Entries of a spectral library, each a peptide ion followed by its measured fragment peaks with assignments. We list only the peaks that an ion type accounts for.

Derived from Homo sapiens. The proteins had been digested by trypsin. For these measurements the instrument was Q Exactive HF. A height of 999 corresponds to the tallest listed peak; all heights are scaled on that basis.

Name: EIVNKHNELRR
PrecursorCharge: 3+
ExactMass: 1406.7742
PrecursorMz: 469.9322
mass/charge	RelativeIntensity	ion
157.108	85	y1-H2O
175.119	342	y1
215.139	886	a2
222.655	152	y3^2
225.125	77	b2-H2O
412.726	371	y6^2
463.929	148	precursor-H2O^3
476.771	236	y7^2
533.795	645	y8^2
583.330	999	y9^2
//
Confidence in the match: almost certain

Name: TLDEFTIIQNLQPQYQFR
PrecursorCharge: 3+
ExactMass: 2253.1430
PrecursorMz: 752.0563
mass/charge	RelativeIntensity	ion
175.119	55	y1
187.144	203	a2
215.139	50	b2
226.118	34	int. QP
242.150	66	int. IQ
356.192	111	int. IQN
450.245	36	y3
613.311	113	y4
689.320	50	b6-H2O
741.373	117	y5
802.400	43	b7-H2O
820.402	59	b7
838.418	999	y6
966.474	235	y7
1062.538	43	y8-NH3
1079.552	46	y8
1193.620	58	y9
//
Confidence in the match: almost certain

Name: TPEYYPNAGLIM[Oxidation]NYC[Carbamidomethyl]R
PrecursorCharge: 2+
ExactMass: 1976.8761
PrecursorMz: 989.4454
mass/charge	RelativeIntensity	ion
136.076	72	immonium Y
171.113	74	a2
175.119	54	y1
199.107	183	b2
227.102	194	int. PE
293.113	54	int. EY
310.139	93	b3-H2O
328.150	328	b3
390.165	191	int. PEY
463.218	205	a4
473.201	79	b4-H2O
491.213	372	b4
553.226	80	int. PEYY
612.251	59	y4
626.281	220	a5
636.265	167	b5-H2O
654.277	169	b5
662.810	112	y11^2
695.294	52	y5-CH4SO
744.342	46	y12^2
759.289	92	y5
872.367	67	y6
978.483	104	y8-CH4SO
1042.479	156	y8
1049.512	52	y9-CH4SO
1113.519	89	y9
1227.558	69	y10
1260.615	750	y11-CH4SO
1307.594	49	y11-NH3
1324.613	999	y11
1423.677	164	y12-CH4SO
1487.678	196	y12
1586.745	69	y13-CH4SO
//
Confidence in the match: almost certain